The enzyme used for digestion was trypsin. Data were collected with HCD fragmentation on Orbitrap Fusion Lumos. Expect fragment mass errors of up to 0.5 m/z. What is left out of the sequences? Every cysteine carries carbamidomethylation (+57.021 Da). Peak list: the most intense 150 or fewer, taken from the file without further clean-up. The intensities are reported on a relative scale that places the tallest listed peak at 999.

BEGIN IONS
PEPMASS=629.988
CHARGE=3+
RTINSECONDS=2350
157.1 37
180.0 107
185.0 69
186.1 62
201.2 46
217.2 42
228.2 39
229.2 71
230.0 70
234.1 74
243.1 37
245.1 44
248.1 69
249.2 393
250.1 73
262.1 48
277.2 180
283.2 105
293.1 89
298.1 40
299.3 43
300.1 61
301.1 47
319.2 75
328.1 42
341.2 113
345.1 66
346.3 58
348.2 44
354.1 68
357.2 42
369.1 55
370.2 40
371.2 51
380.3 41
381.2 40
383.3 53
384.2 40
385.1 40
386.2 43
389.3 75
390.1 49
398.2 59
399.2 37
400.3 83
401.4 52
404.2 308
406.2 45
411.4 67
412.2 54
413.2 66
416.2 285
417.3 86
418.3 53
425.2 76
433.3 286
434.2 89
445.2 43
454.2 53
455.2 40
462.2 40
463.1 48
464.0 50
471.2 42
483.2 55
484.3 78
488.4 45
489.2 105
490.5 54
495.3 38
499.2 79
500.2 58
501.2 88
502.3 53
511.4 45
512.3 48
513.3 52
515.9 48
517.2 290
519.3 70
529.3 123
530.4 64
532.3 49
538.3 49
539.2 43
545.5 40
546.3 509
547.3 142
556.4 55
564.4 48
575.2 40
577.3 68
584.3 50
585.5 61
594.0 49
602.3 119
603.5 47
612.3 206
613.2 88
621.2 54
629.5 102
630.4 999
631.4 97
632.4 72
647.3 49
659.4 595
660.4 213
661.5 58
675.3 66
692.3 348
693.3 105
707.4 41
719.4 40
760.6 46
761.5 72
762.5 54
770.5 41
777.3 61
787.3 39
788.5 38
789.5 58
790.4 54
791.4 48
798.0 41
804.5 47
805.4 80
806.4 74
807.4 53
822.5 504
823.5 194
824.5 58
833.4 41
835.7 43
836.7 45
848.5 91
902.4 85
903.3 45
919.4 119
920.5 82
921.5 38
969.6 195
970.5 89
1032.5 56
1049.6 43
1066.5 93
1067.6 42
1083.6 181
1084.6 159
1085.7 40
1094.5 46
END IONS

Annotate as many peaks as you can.
319.2 y3 +ATK | 433.3 y4 +N | 217.2 y4++ | 546.3 y5 +I | 659.4 y6 +I | 822.5 y7 +Y | 969.6 y8 +F | 1083.6 y9 +N | 277.2 b2 +YI | 348.2 b3 +A | 577.3 b5 +DN | 692.3 b6 +D | 805.4 b7 +I | 919.4 b8 +N | 1066.5 b9 +F | 416.2 y4-NH3 | 804.5 y7-H2O | 445.2 b4-H2O | 675.3 b6-NH3 | 787.3 b7-H2O | 249.2 a2 | 417.3 y4-NH3 isotope | 434.2 y4 isotope | 547.3 y5 isotope | 660.4 y6 isotope | 693.3 b6 isotope | 823.5 y7 isotope | 920.5 b8 isotope | 970.5 y8 isotope | 1067.6 b9 isotope

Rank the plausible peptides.
YIADNDINFYIINATK [0.99]

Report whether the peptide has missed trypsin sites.
No missed cleavages.

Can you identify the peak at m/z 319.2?
The signal at m/z 319.2 corresponds to y3, namely the last 3 residues (ATK), charge 1+.

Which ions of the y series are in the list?
y3, y4, y5, y6, y7, y8 and y9.

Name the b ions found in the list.
b2, b3, b5, b6, b7, b8 and b9.